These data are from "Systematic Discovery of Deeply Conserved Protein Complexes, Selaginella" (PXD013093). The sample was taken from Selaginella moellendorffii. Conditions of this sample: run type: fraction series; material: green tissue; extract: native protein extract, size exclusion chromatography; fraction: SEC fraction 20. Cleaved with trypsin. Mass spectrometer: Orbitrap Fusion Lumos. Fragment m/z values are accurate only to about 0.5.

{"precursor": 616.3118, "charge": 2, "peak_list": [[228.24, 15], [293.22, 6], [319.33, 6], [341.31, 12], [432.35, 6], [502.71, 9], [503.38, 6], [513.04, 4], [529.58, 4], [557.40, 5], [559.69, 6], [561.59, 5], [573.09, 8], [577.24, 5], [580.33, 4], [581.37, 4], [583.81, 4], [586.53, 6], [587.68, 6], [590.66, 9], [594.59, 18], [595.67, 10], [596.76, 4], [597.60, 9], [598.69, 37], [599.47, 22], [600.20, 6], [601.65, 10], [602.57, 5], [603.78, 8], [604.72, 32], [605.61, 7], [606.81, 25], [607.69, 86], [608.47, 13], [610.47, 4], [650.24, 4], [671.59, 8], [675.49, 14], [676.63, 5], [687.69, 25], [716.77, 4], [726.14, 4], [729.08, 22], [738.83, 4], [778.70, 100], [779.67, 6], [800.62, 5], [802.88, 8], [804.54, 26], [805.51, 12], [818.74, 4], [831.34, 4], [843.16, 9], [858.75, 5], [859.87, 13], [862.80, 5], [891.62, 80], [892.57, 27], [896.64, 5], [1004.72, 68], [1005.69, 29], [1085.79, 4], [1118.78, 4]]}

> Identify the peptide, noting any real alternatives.
LNLSENELGDK
Confidence in the match: high, 99%

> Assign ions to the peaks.
  319.33 y3
  432.35 y4
  675.49 y6
  804.54 y7
  891.62 y8
  1004.72 y9
  1118.78 y10
  228.24 b2
  341.31 b3
  557.40 b5
  671.59 b6
  800.62 b7
  1085.79 b10
  896.64 b8-NH3
  607.69 precursor-H2O++
  676.63 y6 isotope
  805.51 y7 isotope
  892.57 y8 isotope
  1005.69 y9 isotope

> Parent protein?
WPP domain-containing protein (SELMODRAFT_114118, D8SCE4), residues 387 to 397; it is shared, with other genes numbering 1.

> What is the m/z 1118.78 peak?
The annotation at m/z 1118.78 is y10, which stands for the last 10 residues (NLSENELGDK), charge 1+.